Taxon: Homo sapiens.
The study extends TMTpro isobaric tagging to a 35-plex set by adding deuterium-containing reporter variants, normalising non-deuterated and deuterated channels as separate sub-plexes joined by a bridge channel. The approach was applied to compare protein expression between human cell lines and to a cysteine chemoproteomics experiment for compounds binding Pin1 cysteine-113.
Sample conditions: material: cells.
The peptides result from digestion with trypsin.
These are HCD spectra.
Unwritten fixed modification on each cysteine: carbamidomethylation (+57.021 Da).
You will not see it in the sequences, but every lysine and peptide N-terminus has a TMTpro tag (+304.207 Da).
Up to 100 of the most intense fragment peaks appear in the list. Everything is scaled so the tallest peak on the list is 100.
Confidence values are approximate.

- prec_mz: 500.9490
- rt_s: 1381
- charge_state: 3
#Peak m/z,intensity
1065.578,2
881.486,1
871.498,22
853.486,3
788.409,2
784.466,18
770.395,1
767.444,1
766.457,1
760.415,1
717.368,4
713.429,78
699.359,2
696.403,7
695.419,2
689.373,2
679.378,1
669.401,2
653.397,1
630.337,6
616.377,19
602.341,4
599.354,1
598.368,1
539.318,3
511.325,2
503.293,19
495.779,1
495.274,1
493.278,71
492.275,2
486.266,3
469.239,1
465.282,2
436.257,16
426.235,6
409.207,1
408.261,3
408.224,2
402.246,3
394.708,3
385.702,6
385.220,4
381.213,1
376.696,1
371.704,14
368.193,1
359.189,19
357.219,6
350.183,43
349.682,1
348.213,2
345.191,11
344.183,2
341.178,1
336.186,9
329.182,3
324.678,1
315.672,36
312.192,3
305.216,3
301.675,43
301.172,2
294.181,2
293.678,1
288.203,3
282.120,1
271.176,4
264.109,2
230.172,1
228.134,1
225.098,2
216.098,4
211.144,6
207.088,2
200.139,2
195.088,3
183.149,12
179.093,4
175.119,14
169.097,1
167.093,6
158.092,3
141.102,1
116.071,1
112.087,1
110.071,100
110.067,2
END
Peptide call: MGHSAPLTNIR (confident, 99%)
Modified residues: only the fixed ones | Molecular formula: C58[13C]7H110N18[15N]2O18S | Precursor mass error: +3.2 ppm | Protein: WD repeat-containing protein 36 (WDR36, Q8NI36) | Taxon: Homo sapiens | Precursor neutral mass: 1499.825 Da | Stretches of unproven order: none
Ion assignments:
mz,ion
110.071,imm. H
112.087,imm. R-NH3
141.102,internal-AP-CO
158.092,y1-NH3
167.093,internal-GH-CO
169.097,internal-AP
175.119,y1
183.149,internal-PL-CO
195.088,internal-GH
200.139,internal-NI-CO
207.088,internal-HS-H2O
211.144,internal-PL
216.098,internal-TN
225.098,internal-HS
228.134,internal-NI
264.109,internal-GHS-H2O
271.176,y2-NH3
282.120,internal-GHS
288.203,y2
294.181,internal-PLT-H2O
305.216,cleaved tag
312.192,internal-PLT
315.672,b3²⁺
329.182,internal-LTN
348.213,y6-H2O²⁺
350.183,b4-H2O²⁺
357.219,y6²⁺
359.189,b4²⁺
385.220,y3-NH3
385.702,b5-H2O²⁺
394.708,b5²⁺
402.246,y3
408.261,a1
426.235,internal-PLTN
436.257,b1
465.282,a2
486.266,y4-NH3
493.278,b2
495.274,parent-NH3³⁺
495.779,y9-H2O²⁺
503.293,y4
539.318,internal-PLTNI
598.368,y5-H2O
599.354,y5-NH3
602.341,a3
616.377,y5
630.337,b3
689.373,a4
695.419,y6-H2O
696.403,y6-NH3
699.359,b4-H2O
713.429,y6
717.368,b4
760.415,a5
766.457,y7-H2O
767.444,y7-NH3
770.395,b5-H2O
784.466,y7
788.409,b5
853.486,y8-H2O
871.498,y8
1065.578,y10